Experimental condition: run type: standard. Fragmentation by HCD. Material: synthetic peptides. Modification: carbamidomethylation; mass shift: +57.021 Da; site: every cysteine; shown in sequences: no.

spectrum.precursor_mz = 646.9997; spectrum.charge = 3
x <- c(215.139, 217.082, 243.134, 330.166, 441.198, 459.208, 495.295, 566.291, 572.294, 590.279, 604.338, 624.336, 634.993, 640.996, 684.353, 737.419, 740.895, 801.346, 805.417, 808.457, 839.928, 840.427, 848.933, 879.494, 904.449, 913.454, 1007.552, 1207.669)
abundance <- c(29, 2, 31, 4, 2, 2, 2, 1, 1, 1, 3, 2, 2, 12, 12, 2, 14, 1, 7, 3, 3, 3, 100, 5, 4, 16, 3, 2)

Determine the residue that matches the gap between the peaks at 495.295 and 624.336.
The gap comes to 129.041. The residue that fits is glutamate (E), residue mass 129.043.

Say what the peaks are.
215.139 [a2], 217.082 [int(ES)], 243.134 [b2], 330.166 [b3], 441.198 [b4-H2O], 459.208 [b4], 495.295 [y4], 566.291 [y15 3+], 572.294 [b5], 604.338 [y11 2+], 624.336 [y5], 640.996 [parent-H2O 3+], 684.353 [y12 2+], 737.419 [y6], 740.895 [y13 2+], 801.346 [b7-H2O], 805.417 [y14 2+], 808.457 [y7], 839.928 [y15-H2O 2+], 840.427 [y15-NH3 2+], 848.933 [y15 2+], 879.494 [y8], 904.449 [y16-H2O 2+], 913.454 [y16 2+], 1007.552 [y9], 1207.669 [y11]

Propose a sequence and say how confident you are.
LESELCSLQAALEGYKK
Match confidence: 99%
Alternatives: none